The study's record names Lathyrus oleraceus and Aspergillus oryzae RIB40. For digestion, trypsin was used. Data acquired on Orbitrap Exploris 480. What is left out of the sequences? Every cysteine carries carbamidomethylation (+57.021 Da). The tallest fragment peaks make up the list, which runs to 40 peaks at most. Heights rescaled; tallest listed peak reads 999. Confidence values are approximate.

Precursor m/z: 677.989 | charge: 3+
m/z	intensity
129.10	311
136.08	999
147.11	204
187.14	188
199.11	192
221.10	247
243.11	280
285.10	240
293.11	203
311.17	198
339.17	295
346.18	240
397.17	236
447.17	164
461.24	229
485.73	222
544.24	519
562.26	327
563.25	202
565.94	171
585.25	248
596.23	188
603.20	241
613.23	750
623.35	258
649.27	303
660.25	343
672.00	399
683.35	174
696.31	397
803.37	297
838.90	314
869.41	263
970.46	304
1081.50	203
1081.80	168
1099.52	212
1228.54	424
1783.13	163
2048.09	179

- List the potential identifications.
  QNLATLYEETGEHAQAEK, near certain

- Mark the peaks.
  136.08: imm. Y
1228.54: y(11)
672.00: precursor-H2O³⁺
696.31: y(12)²⁺
838.90: y(15)²⁺
129.10: y(1)-H2O
970.46: y(9)
803.37: y(14)²⁺
339.17: b(3)-NH3
243.11: b(2)
869.41: y(8)
623.35: b(6)-H2O
485.73: y(9)²⁺
147.11: y(1)
293.11: internal YE
1081.50: y(10)-H2O
683.35: y(6)

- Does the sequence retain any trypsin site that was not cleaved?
  No missed cleavages.